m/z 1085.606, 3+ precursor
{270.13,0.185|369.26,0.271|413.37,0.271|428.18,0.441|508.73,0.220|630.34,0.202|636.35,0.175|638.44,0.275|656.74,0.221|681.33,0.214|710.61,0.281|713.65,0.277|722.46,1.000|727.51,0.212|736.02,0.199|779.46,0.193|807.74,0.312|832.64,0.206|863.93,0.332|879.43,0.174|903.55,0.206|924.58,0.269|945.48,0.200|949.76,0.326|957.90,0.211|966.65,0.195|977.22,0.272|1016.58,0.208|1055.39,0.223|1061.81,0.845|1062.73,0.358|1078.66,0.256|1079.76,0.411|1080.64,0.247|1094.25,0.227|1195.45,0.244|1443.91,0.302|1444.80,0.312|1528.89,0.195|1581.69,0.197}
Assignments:
- 879.43: y8
- 1016.58: y9
- 508.73: y9(2+)
- 630.34: y12(2+)
- 1443.91: y14
- 722.46: y14(2+)
- 863.93: y17(2+)
- 428.18: b4
- 681.33: b6
- 1528.89: b15
- 369.26: y3-H2O
- 807.74: y16(2+) or y24(3+)
- 1061.81: b10 or b22-H2O(2+)
- 1079.76: prec-H2O(3+)
- 1444.80: y14 isotope
Rank 1: (+43.01)-GTLLPRPGILPGDVVLGLPSSGVHSNGFSLVR (speculative)
Observed mass: 3253.796 Da

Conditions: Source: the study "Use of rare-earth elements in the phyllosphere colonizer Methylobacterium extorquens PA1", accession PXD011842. The sample is from Methylorubrum extorquens PA1. Conditions of this sample: strain: PA1; material: bacterial cells. The sample was digested using trypsin. Spectra from Orbitrap Fusion, fragmentation method HCD. Expect fragment mass errors of up to 0.5 m/z.